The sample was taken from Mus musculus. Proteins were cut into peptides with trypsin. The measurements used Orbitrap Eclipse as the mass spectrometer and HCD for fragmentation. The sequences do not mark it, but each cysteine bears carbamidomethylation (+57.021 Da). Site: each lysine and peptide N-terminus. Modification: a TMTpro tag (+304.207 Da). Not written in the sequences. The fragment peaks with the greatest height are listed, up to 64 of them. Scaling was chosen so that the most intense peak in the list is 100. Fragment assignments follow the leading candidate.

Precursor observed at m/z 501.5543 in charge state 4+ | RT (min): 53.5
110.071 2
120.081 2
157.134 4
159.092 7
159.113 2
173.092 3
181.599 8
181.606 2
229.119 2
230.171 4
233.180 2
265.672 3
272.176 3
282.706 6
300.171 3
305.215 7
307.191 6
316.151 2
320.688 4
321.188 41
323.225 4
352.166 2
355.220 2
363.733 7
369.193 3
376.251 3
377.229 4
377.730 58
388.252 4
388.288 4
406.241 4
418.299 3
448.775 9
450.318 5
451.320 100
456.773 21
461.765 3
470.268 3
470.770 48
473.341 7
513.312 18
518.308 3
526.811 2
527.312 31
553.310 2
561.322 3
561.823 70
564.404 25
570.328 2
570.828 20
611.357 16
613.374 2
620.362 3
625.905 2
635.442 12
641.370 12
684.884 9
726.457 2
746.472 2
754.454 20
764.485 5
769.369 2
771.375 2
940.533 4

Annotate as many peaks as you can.
451.320: y(1), 564.404: y(2), 282.706: y(2) 2+, 635.442: y(3), 764.485: y(4), 376.251: b(1), 513.312: b(2), 641.370: b(3), 321.188: b(3) 2+, 754.454: b(4), 377.730: b(4) 2+, 940.533: b(5), 470.770: b(5) 2+, 527.312: b(6) 2+, 570.828: b(7) 2+, 620.362: b(8) 2+, 684.884: b(9) 2+, 746.472: y(4)-H2O, 461.765: b(5)-H2O 2+, 518.308: b(6)-H2O 2+, 561.823: b(7)-H2O 2+, 611.357: b(8)-H2O 2+, 613.374: a(3), 726.457: a(4), 229.119: int VE, 272.176: int LW-CO, 300.171: int LW, 316.151: int SVE, 110.071: immonium H, 159.092: immonium W, 305.215: tag ion

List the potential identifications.
* AHQLWLSVEALK [high, 99%]